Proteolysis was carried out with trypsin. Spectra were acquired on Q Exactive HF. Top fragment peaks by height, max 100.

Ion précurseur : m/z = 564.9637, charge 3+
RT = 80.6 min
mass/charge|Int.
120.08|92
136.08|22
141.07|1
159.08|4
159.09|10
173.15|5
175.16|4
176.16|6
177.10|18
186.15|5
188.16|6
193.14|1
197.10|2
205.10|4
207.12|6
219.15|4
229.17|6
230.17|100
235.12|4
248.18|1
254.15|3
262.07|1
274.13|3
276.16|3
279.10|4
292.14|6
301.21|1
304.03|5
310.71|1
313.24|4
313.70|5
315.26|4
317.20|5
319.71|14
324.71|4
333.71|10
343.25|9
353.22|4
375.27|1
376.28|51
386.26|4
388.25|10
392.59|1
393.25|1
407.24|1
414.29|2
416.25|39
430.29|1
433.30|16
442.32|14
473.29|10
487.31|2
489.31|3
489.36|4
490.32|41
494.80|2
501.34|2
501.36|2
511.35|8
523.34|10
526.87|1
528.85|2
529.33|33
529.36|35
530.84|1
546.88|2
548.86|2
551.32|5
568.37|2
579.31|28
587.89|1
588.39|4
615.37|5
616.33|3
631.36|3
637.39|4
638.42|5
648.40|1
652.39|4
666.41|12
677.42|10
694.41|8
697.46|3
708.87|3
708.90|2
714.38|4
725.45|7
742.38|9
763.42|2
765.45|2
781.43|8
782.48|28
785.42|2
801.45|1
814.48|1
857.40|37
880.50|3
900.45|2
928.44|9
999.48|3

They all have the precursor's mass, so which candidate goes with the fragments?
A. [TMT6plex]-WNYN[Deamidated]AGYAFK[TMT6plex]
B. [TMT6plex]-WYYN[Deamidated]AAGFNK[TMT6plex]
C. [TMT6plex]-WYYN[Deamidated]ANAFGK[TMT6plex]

The answer is B.

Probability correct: 99%
Peak labels: 120.08 F immonium; 136.08 Y immonium; 159.09 W immonium; 177.10 int. GF-CO; 205.10 int. GF; 230.17 tag ion; 279.10 int. YN[Deamidated]; 376.28 y1; 388.25 a1; 416.25 b1; 473.29 y2-NH3; 490.32 y2; 551.32 a2; 579.31 b2; 637.39 y3; 694.41 y4; 714.38 a3; 742.38 b3; 765.45 y5; 857.40 b4; 900.45 a5; 928.44 b5; 999.48 b6